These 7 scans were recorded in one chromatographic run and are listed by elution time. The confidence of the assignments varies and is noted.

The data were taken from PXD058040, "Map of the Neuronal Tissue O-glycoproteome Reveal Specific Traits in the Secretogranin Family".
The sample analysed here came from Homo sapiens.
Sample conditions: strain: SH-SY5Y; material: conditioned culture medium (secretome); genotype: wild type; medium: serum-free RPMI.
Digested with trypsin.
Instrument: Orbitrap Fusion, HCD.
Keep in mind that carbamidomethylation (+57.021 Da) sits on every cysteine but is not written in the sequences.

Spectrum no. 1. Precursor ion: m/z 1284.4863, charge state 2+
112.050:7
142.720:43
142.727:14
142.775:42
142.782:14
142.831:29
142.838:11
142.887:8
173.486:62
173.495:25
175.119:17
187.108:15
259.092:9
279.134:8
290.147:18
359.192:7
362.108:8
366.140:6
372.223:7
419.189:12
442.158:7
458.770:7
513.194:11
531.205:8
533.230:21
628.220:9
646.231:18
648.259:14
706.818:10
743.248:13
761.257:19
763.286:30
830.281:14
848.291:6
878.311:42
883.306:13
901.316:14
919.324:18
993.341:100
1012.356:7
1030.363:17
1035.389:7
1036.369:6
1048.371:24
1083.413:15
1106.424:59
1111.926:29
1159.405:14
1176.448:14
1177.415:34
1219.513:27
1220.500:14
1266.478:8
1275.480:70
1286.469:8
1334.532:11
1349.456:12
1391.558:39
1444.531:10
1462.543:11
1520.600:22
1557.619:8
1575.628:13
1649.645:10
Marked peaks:
175.119 y1
290.147 y2
419.189 y3
533.230 y4
648.259 y5
763.286 y6
878.311 y7
993.341 y8
1106.424 y9
1219.513 y10
1334.532 y11
1391.558 y12
1520.600 y13
1649.645 y14
1083.413 y20 2+
1111.926 y21 2+
1176.448 y22 2+
531.205 b6
646.231 b7
761.257 b8
848.291 b9
919.324 b10
1048.371 b11
1177.415 b12
1349.456 b14
1462.543 b15
1575.628 b16
442.158 b5-H2O
513.194 b6-H2O
628.220 b7-H2O
743.248 b8-H2O
830.281 b9-H2O
901.316 b10-H2O
1030.363 b11-H2O
1159.405 b12-H2O
1444.531 b15-H2O
1557.619 b16-H2O
1275.480 parent-H2O 2+
259.092 int. EE
ID: ESEGGADDSAEEGDLLDDDDNEDR, probability 99%
Theoretical neutral mass: 2566.9539 Da
Source protein: Heterogeneous nuclear ribonucleoproteins C1/C2 (HNRNPC, P07910)
Residues: 252-275
Taxon: Homo sapiens

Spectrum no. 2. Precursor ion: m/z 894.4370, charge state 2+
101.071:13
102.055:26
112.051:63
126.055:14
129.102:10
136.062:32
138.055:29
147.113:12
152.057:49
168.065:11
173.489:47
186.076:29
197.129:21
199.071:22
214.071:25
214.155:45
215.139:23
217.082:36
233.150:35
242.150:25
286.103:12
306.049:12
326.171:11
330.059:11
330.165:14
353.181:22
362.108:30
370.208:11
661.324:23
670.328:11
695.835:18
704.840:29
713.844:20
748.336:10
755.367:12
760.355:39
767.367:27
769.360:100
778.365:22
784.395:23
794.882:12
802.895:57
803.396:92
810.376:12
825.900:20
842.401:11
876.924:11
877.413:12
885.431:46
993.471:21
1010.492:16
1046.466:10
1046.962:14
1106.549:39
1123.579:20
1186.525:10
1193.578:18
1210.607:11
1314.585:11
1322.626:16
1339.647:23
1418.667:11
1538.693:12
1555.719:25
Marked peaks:
233.150 y2
1418.667 y12
242.150 b2
370.208 b3
784.395 b6
1010.492 b8
1123.579 b9
1210.607 b10
1339.647 b11
670.328 b11 2+
713.844 b12 2+
1555.719 b13
778.365 b13 2+
102.055 y1-H2O
215.139 y2-H2O
353.181 b3-NH3
767.367 b6-NH3
993.471 b8-NH3
1106.549 b9-NH3
1193.578 b10-NH3
1322.626 b11-NH3
661.324 b11-H2O 2+
704.840 b12-H2O 2+
1538.693 b13-NH3
769.360 b13-H2O 2+
825.900 b14-H2O 2+
101.071 a1
214.155 a2
885.431 parent-H2O 2+
199.071 int. SE-H2O
217.082 int. SE
330.165 int. ELS
ID: QLQEERPELSESELT, probability 99%
Theoretical neutral mass: 1786.8585 Da
Source protein: Nucleolar transcription factor 1 (UBTF, P17480)
Residues: 424-438
Taxon: Homo sapiens

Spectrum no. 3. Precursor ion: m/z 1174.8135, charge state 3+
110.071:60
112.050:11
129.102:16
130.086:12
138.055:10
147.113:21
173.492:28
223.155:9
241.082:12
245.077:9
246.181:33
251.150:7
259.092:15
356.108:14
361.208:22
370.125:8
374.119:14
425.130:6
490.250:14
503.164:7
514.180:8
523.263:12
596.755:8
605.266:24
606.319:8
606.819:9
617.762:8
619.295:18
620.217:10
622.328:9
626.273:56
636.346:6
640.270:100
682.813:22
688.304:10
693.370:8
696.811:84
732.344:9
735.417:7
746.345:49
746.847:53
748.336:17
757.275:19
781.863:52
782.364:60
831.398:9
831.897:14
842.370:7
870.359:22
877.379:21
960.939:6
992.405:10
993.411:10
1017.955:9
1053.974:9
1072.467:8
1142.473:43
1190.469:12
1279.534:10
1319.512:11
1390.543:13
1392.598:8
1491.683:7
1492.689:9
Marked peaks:
619.295 y6
748.336 y7
696.811 b11 2+
1491.683 b12
746.345 b12 2+
688.304 b11-NH3 2+
110.071 imm H
746.847 b12 2+ isotope
1492.689 b12 isotope
ID: WAEYHADIYDKVSGDM(+15.99)QKQ(+0.98)GCDCECLGGGR, probability 20%; WAEYHADIYDKVSGDM(+15.99)Q(+0.98)KQGCDCECLGGGR, probability 15%; WAEYHADIYDKVSGDM(+15.99)QKQGCDCECLGGGR isolated at M+1, probability 10%
A deamidated peptide is hard to tell from a heavier isotope of the unmodified one.

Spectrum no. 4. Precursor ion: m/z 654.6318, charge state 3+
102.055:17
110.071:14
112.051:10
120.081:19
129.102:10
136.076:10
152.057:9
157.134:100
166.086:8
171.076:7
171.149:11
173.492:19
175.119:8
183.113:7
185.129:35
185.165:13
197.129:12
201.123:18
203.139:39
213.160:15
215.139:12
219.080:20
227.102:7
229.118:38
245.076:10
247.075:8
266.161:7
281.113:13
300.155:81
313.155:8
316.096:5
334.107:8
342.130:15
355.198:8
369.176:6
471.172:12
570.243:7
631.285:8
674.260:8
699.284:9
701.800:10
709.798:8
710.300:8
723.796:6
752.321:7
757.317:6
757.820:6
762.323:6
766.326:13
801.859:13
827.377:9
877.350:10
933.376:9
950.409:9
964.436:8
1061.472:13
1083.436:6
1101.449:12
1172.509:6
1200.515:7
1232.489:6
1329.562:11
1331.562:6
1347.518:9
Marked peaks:
203.139 y2
185.129 b2
300.155 b3
933.376 b8
1061.472 b9
701.800 b12 2+
766.326 b13 2+
757.317 b13-H2O 2+
157.134 a2
316.096 int. DMS-H2O
334.107 int. DMS
342.130 int. PED
355.198 int. KPE
471.172 int. PEDE
570.243 int. PEDEV
699.284 int. PEDEVE
102.055 imm E
110.071 imm H
136.076 imm Y
757.820 b13-H2O 2+ isotope
ID: ALDMSYDHKPEDEVELA, probability 90%
Theoretical neutral mass: 1960.8724 Da
Source protein: Protein phosphatase 1G (PPM1G, O15355)
Residues: 359-375
Taxon: Homo sapiens

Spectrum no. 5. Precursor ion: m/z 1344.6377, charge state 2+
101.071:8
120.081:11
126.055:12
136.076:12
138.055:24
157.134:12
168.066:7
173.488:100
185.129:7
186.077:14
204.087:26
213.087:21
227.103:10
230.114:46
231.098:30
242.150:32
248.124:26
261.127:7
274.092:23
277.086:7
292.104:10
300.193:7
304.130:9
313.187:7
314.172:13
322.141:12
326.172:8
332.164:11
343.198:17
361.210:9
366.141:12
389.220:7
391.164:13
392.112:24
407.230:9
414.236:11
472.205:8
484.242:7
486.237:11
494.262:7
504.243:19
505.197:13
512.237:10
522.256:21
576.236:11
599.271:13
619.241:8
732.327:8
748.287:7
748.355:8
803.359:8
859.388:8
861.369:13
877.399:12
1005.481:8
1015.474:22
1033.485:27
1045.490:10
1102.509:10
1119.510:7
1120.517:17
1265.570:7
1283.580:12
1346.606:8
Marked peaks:
248.124 y2
361.210 y3
322.141 b3
522.256 b5
748.355 b7
877.399 b8
1033.485 b10
1120.517 b11
1283.580 b12
230.114 y2-H2O
231.098 y2-NH3
343.198 y3-H2O
414.236 y4-H2O
304.130 b3-H2O
504.243 b5-H2O
859.388 b8-H2O
1015.474 b10-H2O
1102.509 b11-H2O
1265.570 b12-H2O
494.262 a5
313.187 int. ALQ
332.164 int. M(+15.99)IA
392.112 int. DEM(+15.99)
472.205 int. ENLD
505.197 int. LDEM(+15.99)
512.237 int. PEEGV
599.271 int. PEEGVS
101.071 imm Q
136.076 imm Y
ID: YGTISPEEGVSYLENLDEM(+15.99)IALQT, probability 90%
Theoretical neutral mass: 2687.2524 Da
Source protein: Secretogranin-3 (SCG3, Q8WXD2)
Residues: 316-339
Taxon: Homo sapiens

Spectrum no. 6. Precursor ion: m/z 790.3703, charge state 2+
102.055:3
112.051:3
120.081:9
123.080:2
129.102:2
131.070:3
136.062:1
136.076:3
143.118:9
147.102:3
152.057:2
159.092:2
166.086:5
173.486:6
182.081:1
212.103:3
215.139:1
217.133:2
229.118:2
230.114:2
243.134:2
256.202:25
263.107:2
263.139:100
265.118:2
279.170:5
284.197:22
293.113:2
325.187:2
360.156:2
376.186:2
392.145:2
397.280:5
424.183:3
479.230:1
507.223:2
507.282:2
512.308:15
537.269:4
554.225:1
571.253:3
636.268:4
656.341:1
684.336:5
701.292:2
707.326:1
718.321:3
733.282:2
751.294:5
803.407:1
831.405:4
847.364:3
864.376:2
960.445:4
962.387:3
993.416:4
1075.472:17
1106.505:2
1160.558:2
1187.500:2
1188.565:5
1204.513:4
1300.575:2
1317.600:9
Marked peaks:
166.086 y1
263.139 y2
325.187 b3
537.269 b5
684.336 b6
831.405 b7
960.445 b8
1075.472 b9
1188.565 b10
1317.600 b11
1300.575 b11-NH3
656.341 a6
803.407 a7
1160.558 a10
212.103 int. PN
215.139 int. LE-CO
229.118 int. DL
243.134 int. LE
360.156 int. PDF
392.145 int. FED
424.183 int. FFE
507.223 int. PDFF
571.253 int. PNPDF
636.268 int. PDFFE
718.321 int. PNPDFF
751.294 int. PDFFED
102.055 imm E
120.081 imm F
ID: IPNPDFFEDLEPF, probability 99%
Theoretical neutral mass: 1578.7242 Da
Source protein: Calnexin (CANX, P27824)
Residues: 402-414
Taxon: Homo sapiens

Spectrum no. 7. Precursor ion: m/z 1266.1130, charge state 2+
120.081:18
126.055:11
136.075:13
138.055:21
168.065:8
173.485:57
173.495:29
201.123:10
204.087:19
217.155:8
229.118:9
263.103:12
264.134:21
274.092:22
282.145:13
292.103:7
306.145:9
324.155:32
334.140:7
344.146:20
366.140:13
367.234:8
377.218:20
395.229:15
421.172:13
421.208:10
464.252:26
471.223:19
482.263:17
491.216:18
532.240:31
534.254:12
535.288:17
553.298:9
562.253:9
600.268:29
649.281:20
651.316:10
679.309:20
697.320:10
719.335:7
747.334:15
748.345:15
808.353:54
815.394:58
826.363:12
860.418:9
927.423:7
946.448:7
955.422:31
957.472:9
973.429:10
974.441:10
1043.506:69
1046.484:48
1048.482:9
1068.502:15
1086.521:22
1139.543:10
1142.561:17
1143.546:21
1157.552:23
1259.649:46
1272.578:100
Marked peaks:
217.155 y2
1259.649 y12
324.155 b3
421.208 b4
697.320 b6
826.363 b7
973.429 b8
1086.521 b9
1157.552 b10
1272.578 b11
306.145 b3-H2O
532.240 b5-H2O
679.309 b6-H2O
808.353 b7-H2O
955.422 b8-H2O
1068.502 b9-H2O
1139.543 b10-H2O
264.134 int. PPS-H2O
282.145 int. PPS
334.140 int. AFD
344.146 int. DLD
395.229 int. PPSI
421.172 int. SAFD
471.223 int. PPEF
482.263 int. PPSIS
491.216 int. FDLD
553.298 int. PPSISA
600.268 int. PPEFE
747.334 int. PPEFEF
120.081 imm F
ID: EPPPEFEFIADPPSISAFDLDVV, probability 90%
Theoretical neutral mass: 2530.2155 Da
Source protein: Splicing factor 3A subunit 1 (SF3A1, Q15459)
Residues: 145-167
Taxon: Homo sapiens